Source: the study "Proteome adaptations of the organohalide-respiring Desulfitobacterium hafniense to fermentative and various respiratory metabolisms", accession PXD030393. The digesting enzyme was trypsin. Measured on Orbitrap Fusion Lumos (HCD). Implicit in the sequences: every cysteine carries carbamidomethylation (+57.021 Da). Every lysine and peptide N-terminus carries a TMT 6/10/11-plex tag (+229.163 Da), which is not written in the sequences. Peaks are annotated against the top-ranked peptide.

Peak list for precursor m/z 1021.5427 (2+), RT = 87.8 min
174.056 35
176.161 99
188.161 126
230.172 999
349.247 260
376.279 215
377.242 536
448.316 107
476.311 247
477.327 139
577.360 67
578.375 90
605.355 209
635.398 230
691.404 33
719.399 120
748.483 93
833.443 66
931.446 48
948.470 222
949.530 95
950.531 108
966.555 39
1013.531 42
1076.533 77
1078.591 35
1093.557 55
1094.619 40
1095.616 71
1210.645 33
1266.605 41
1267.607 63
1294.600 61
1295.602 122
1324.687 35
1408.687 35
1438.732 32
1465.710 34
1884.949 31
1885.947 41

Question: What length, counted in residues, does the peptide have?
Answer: Residues: 13.

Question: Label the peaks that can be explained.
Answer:
mz,ion
376.279,y1 +K
477.327,y2 +T
578.375,y3 +T
635.398,y4 +G
748.483,y5 +L
966.555,y6 +W(diox)
1094.619,y7 +Q
377.242,b1 +F
476.311,b2 +V
605.355,b3 +E
719.399,b4 +N
833.443,b5 +N
948.470,b6 +D
1076.533,b7 +Q
1294.600,b8 +W(diox)
949.530,y6-17
931.446,b6-17
349.247,a1
448.316,a2
577.360,a3
691.404,a4
1266.605,a8
230.172,whole tag
950.531,y6-17 M+1
1267.607,a8 M+1

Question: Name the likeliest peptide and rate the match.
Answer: {"FVENNDQW(diox)LGTTK": "90%"}

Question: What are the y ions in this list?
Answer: y1, y2, y3, y4, y5, y6 and y7.

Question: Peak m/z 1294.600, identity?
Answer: Assignment for m/z 1294.600: b8, i.e. the first 8 residues (FVENNDQW), charge 1+.